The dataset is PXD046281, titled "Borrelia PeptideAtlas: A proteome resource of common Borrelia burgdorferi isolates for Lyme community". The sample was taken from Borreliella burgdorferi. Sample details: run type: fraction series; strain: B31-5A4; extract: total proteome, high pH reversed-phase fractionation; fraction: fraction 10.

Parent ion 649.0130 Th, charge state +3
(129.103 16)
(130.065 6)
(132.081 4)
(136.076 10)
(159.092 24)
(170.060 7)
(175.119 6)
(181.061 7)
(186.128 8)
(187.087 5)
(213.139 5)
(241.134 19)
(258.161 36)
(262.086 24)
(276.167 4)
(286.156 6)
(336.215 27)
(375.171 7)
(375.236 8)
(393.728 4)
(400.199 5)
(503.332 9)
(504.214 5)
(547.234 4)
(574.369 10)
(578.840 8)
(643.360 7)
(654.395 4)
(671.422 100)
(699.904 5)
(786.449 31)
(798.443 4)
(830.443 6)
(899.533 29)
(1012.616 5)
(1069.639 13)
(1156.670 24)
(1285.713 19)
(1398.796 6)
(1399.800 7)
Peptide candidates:
#1 WVNM[+15.9949]IESGIIDPAKVTR: 99%
Molecular formula: C86H141N23O26S
Theoretical neutral mass: 1944.0139 Da
Mass error: +1.7 ppm
Bonds covered: 15 of 16
Measured neutral mass: 1944.017 Da
Order not fixed by the main ion series: W1-V2
Matched peaks: y(6) at 671.422; a(2) at 258.161; y(7) at 786.449; y(8) at 899.533; y(6)++ at 336.215; NM[+15.9949] internal at 262.086; imm(W) at 159.092; y(11) at 1156.670; y(12) at 1285.713; y(10) at 1069.639; y(5) at 574.369; y(4) at 503.332; y(3) at 375.236; y(11)++ at 578.840; y(12)++ at 643.360; y(13) iso1 at 1399.800; NM[+15.9949]I internal at 375.171; y(15)++ at 830.443; y(13) at 1398.796; b(2) at 286.156; y(1) at 175.119; b(3) at 400.199; y(9) at 1012.616; NM[+15.9949]IE internal at 504.214; y(13)++ at 699.904; y(6)-NH3 at 654.395; y(2) at 276.167; y(7)++ at 393.728; b(4) at 547.234; y(15)-CH4SO++ at 798.443